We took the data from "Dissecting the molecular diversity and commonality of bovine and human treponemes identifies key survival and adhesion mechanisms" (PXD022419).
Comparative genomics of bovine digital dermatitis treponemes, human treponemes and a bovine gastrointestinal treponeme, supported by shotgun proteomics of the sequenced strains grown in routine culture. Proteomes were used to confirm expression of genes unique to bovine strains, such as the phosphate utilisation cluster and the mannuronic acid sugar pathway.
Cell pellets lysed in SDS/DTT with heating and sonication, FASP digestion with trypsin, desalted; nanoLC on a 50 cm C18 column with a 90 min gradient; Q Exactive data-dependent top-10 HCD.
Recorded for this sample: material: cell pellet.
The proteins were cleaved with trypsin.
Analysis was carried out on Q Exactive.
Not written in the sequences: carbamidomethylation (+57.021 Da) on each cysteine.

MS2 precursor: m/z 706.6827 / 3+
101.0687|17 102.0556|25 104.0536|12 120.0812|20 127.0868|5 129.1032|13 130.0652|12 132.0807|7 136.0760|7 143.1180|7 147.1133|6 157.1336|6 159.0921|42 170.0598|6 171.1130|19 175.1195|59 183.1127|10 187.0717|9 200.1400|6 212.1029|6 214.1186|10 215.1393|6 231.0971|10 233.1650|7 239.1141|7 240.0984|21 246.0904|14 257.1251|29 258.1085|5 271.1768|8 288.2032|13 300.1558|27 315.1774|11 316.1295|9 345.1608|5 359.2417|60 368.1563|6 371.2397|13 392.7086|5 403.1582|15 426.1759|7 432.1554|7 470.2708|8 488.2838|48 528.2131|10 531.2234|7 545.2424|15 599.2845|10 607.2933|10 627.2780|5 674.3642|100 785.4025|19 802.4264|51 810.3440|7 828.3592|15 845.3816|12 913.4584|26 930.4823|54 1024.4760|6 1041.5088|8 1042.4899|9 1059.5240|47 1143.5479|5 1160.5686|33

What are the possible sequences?
IGEMNVSNLTEQQWEALR
Confidence: firm, 99%
Competing matches: none

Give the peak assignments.
102.06 is imm. E | 104.05 is imm. M | 143.12 is a2 | 159.09 is imm. W | 171.11 is b2 | 175.12 is y1 | 187.07 is internal GE | 214.12 is internal NV | 215.14 is internal LT | 231.10 is internal TE | 240.10 is internal EQ-18 | 246.09 is internal MN | 257.13 is internal QQ | 258.11 is internal EQ | 271.18 is y2-17 | 288.20 is y2 | 300.16 is b3 | 316.13 is internal WE | 345.16 is internal MNV | 359.24 is y3 | 392.71 is y6-18^2+ | 432.16 is internal GEMN | 470.27 is y4-18 | 488.28 is y4 | 528.21 is b5-17 | 545.24 is b5 | 627.28 is b6-17 | 674.36 is y5 | 785.40 is y6-17 | 802.43 is y6 | 828.36 is b8-17 | 845.38 is b8 | 913.46 is y7-17 | 930.48 is y7 | 1041.51 is b10-18 | 1042.49 is b10-17 | 1059.52 is b10 | 1143.55 is y9-17 | 1160.57 is y9